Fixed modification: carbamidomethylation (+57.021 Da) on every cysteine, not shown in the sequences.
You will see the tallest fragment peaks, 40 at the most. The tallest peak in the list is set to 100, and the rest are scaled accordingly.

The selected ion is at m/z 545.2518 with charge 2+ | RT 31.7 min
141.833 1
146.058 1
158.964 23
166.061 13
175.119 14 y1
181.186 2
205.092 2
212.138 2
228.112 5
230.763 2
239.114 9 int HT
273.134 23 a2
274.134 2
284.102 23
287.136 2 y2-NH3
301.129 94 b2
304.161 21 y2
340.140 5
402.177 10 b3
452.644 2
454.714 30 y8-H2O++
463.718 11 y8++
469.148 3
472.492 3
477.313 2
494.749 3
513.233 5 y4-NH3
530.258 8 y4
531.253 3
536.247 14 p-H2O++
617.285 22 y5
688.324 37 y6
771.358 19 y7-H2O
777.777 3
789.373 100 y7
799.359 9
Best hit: YHTASPEER (confidence 99%)
Error: +0.3 ppm; Backbone bonds with an ion: 7 of 8; Precursor neutral mass: 1088.489 Da

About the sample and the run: The proteins were cleaved with trypsin. MS/MS fragmentation: HCD.